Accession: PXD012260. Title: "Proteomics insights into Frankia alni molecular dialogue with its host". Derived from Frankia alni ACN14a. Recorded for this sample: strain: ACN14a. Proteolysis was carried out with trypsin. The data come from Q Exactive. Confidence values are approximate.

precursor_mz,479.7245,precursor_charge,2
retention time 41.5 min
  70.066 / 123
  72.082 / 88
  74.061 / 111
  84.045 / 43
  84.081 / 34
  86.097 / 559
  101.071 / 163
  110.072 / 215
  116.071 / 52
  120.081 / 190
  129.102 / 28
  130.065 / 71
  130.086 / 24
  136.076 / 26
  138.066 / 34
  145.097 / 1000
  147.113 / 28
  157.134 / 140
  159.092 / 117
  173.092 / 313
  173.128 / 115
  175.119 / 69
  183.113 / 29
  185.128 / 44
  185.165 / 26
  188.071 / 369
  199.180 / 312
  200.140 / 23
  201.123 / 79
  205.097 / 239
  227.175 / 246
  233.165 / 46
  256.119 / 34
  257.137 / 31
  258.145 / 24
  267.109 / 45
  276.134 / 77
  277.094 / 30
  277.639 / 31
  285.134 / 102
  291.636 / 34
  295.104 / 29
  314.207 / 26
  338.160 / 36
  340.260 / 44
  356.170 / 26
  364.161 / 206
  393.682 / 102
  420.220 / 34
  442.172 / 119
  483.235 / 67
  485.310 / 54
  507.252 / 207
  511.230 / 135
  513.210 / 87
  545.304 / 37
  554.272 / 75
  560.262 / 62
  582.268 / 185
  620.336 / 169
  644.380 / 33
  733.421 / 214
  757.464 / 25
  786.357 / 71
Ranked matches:
* TAPEHFAW | 98%
PTMs: none
Molecular formula: C46H59N11O12
Monoisotopic mass: 957.4345 Da
Intensity explained: 43%
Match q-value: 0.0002
Source protein: Sugar-phosphate dehydrogenase (FRAAL4438, Q0RHE9)
Residues: 324-331
Taxon: Frankia alni
Peaks accounted for: 70.066 = immonium P, 74.061 = a1, 84.045 = immonium E-H2O, 110.072 = immonium H, 120.081 = immonium F, 145.097 = a2, 159.092 = immonium W, 173.092 = b2, 205.097 = y1, 276.134 = y2, 356.170 = int HFA, 364.161 = int PEH, 393.682 = y6²⁺, 511.230 = int PEHF, 560.262 = y4, 582.268 = int PEHFA, 786.357 = y6